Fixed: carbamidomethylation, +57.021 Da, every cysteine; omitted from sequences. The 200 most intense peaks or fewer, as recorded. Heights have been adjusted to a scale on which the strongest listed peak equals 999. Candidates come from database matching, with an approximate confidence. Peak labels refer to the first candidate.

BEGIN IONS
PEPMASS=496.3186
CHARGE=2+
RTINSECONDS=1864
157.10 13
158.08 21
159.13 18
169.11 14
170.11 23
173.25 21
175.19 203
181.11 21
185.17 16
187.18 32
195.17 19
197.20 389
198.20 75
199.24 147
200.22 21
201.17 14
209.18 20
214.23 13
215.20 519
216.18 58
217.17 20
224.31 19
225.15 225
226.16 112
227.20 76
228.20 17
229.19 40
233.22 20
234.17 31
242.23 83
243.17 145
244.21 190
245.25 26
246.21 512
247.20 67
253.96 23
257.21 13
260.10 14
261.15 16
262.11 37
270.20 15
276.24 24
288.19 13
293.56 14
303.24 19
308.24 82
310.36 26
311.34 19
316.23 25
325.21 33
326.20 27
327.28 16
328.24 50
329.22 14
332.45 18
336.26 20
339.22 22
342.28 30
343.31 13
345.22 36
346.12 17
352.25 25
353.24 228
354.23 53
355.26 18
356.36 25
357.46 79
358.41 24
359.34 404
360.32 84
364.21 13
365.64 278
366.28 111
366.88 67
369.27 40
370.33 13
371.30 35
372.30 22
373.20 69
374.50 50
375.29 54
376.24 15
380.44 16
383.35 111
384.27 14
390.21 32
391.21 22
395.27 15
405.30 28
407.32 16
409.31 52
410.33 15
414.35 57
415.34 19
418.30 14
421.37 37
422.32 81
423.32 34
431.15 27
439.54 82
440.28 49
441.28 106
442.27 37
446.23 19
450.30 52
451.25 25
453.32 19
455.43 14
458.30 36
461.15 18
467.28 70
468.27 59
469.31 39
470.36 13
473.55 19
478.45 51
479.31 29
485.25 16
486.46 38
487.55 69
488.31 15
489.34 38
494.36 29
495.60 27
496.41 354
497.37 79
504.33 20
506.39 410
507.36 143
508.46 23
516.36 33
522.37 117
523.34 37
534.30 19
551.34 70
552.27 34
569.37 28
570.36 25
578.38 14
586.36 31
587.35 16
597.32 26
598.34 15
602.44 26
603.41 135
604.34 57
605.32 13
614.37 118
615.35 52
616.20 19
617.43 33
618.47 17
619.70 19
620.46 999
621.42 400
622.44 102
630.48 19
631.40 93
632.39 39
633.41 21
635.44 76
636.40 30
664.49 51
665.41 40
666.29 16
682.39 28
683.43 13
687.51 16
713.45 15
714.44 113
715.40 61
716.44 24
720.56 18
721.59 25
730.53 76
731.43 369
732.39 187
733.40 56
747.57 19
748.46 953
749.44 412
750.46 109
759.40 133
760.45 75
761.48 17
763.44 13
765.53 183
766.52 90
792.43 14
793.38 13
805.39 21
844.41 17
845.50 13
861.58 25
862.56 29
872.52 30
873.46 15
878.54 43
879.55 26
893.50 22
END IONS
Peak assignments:
199.24 a2
209.18 b2-H2O
244.21 y2
328.24 b3
383.35 y7++
414.35 y4
415.34 y4 13C
441.28 b4
442.27 b4 13C
551.34 y5
552.27 y5 13C
617.43 b6-H2O
618.47 b6-H2O 13C
635.44 b6
636.40 b6 13C
664.49 y6
730.53 b7-H2O
748.46 b7
749.44 b7 13C
765.53 y7
766.52 y7 13C
878.54 y8
879.55 y8 13C
Peptide: LLTLHGIPK
Match confidence: high
Modifications: none
Theoretical neutral mass: 990.6226 Da
Mass error: +0.0 ppm
Intensity explained: 20%
Precursor neutral mass: 990.623 Da
Order not fixed by the main ion series: P8-K9

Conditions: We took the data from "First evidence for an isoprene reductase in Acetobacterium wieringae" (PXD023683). The sample: organism: enrichment culture (Acetobacterium wieringae and Comamonas sp.); material: cells; medium: H2/bicarbonate minimal medium; treatment: isoprene; time: 10 days. Proteolysis was carried out with trypsin. For these measurements the instrument was Orbitrap Fusion Lumos and fragmentation was done by HCD. Fragment tolerance: 0.5 m/z.